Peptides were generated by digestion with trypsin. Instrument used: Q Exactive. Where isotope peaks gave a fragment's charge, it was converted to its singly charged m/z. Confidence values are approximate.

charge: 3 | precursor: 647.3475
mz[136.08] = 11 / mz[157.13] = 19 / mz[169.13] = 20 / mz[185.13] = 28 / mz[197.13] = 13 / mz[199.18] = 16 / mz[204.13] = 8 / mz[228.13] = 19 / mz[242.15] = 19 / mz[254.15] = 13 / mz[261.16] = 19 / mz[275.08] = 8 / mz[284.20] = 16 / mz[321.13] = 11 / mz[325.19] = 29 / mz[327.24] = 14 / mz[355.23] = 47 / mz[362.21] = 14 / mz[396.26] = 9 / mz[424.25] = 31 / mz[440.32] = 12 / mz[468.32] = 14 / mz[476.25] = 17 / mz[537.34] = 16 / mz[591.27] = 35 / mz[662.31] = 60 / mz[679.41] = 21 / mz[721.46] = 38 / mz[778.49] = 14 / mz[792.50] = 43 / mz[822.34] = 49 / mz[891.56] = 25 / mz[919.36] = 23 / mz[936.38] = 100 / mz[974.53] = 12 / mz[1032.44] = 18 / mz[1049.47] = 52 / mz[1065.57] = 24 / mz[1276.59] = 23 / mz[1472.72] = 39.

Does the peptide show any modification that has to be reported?
Yes. Modification entry: carbamidomethylation on C13.

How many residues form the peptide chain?
Number of residues: 20.

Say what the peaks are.
204.13 (y2 +GK) | 261.16 (y3 +G) | 362.21 (y4 +T) | 476.25 (y5 +N) | 591.27 (y6 +D) | 662.31 (y7 +A) | 822.34 (y8 +C[Carbamidomethyl]) | 936.38 (y9 +N) | 1049.47 (y10 +I) | 1276.59 (y13 +GAV) | 1472.72 (y15 +PV) | 185.13 (b2 +IA) | 355.23 (b4 +LG) | 468.32 (b5 +L) | 721.46 (b8 +PVG) | 792.50 (b9 +A) | 891.56 (b10 +V) | 919.36 (y9-17) | 1032.44 (y10-17) | 157.13 (a2) | 327.24 (a4) | 440.32 (a5) | 169.13 (int PV-28) | 197.13 (int PV) | 228.13 (int IN) | 242.15 (int ALG) | 254.15 (int PVG) | 275.08 (int NC[Carbamidomethyl]) | 284.20 (int LGL) | 325.19 (int PVGA) | 424.25 (int PVGAV) | 537.34 (int PVGAVI)

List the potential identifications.
- IALGLPVGAVINC[Carbamidomethyl]ADNTGGK (confidence 98%)

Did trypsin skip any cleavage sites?
No.

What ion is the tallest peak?
mz=936.38; ion=y9; description=the last 9 residues (NCADNTGGK), charge 1+

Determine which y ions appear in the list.
y2, y3, y4, y5, y6, y7, y8, y9, y10, y13 and y15.

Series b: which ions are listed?
b2, b4, b5, b8, b9 and b10.